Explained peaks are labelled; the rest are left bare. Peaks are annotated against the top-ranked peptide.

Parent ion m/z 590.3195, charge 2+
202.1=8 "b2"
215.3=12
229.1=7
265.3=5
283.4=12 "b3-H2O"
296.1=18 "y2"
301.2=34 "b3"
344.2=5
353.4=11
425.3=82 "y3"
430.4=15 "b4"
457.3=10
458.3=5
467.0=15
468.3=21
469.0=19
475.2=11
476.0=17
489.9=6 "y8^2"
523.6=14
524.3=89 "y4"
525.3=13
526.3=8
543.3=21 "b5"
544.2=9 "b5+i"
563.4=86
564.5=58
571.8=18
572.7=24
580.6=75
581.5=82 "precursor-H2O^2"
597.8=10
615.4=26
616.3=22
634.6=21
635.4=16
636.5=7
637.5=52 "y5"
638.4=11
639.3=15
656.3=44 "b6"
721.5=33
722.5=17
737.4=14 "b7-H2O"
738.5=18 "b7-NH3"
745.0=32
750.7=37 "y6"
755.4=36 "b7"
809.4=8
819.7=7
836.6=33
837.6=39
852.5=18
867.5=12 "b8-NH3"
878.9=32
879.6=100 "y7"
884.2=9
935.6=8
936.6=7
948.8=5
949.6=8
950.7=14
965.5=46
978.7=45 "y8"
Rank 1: NSVELLVEDR(+6.02)
Estimated probability: 0.99
Competing matches: none
Matched intensity: 45%; Bond coverage: 7 of 9; From protein: Filamin-B (Flnb, Q80X90); Position in protein: 400-409; Protein's organism: Mus musculus; Residues the ladder does not order: N1-S2, D9-R10

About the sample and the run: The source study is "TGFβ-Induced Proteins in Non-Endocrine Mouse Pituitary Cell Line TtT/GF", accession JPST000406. The sample was obtained from Mus musculus. Sample conditions: strain: TtT/GF; material: cultured cells; silac mix: vehicle (light) and TGFβ (heavy); fraction: fraction 2. enzyme=trypsin. Spectrometer: LTQ Orbitrap. Fragments were measured at unit resolution, so match them within 0.5 m/z.